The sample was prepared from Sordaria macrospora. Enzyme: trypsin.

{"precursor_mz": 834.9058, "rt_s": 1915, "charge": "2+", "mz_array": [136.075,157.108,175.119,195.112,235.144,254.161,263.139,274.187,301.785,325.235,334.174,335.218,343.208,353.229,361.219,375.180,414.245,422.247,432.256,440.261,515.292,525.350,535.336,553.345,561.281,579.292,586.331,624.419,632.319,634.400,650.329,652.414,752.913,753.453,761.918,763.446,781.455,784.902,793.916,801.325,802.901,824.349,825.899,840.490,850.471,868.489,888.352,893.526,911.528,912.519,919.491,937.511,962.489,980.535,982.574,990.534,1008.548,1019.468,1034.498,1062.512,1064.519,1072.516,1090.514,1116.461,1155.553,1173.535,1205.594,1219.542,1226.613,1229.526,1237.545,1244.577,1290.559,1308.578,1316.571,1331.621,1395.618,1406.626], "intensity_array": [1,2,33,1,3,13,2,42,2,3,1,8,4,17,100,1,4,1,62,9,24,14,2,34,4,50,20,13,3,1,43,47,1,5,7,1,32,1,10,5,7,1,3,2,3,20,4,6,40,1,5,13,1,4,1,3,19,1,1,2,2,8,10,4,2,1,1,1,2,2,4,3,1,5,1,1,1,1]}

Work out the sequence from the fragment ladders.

Neutral precursor mass: 1667.797 Da, from m/z 834.9058 at charge 2+.

y ladder, read from the C-terminal end, beginning with water plus a proton (19.018):
y1 175.119: +156.101 = R
y2 274.187: +99.068 = V
y3 361.219: +87.032 = S
y4 432.256: +71.037 = A
y5 579.292: +147.036 = M(+15.99)
y6 650.329: +71.037 = A
y7 801.325: +150.996 = C(+47.98)
y8 888.352: +87.027 = S
y10 1116.461: +228.109 = maybe D + L/I, or E + V, or M + P; order not shown
y12 1316.571: +200.110 = maybe L/I + S, or T + V; order not shown
From the last y ion to the whole peptide (MH+): 352.23 = a gap, left open

b series from the N-terminal end, starting value H+ (1.007):
b2 254.161: +253.154 = maybe P + R; order not shown
b3 353.229: +99.068 = V
b4 440.261: +87.032 = S
b5 553.345: +113.084 = L/I
b6 652.414: +99.069 = V
b7 781.455: +129.041 = E
b8 868.489: +87.034 = S
b? 1090.514: +222.025 = a gap, left open
b? 1237.545: +147.031 = M(+15.99)
b? 1308.578: +71.033 = A
b? 1395.618: +87.040 = S
Last b -> MH+ - H2O (whole peptide): 255.18 = maybe R + V; order not shown

That gives <gap 253.154>VSLVESC[+47.9847]AM[+15.9949]ASVR; these steps do not settle the rest. Leu and Ile weigh the same, so both are written L.

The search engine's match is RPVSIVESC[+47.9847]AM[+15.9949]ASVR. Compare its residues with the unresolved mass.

The gap of 253.154 is RP, calculated 253.154.
Whole peptide: calculated 1667.797 Da, measured 1667.797.

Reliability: 90%
Ions assigned: {"y1": 175.119, "y2": 274.187, "y3": 361.219, "y4": 432.256, "y5": 579.292, "y6": 650.329, "y7": 801.325, "y8": 888.352, "y10": 1116.461, "y12": 1316.571, "b2": 254.161, "b3": 353.229, "b4": 440.261, "b5": 553.345, "b6": 652.414, "b7": 781.455, "b8": 868.489, "b10": 1090.514, "b11": 1237.545, "b12": 1308.578, "b13": 1395.618, "y1-H2O": 157.108, "y3-H2O": 343.208, "y4-H2O": 414.245, "y5-CH4SO": 515.292, "y5-H2O": 561.281, "y6-CH4SO": 586.331, "y6-H2O": 632.319, "b3-H2O": 335.218, "b4-H2O": 422.247, "b5-H2O": 535.336, "b6-H2O": 634.400, "b7-H2O": 763.446, "b8-H2O": 850.471, "b10-H2O": 1072.516, "b11-H2O": 1219.542, "b13-CH4SO": 1331.621, "a3": 325.235, "a5": 525.350, "a6": 624.419, "a8": 840.490, "parent-CH4SO 2+": 802.901, "parent-H2O 2+": 825.899}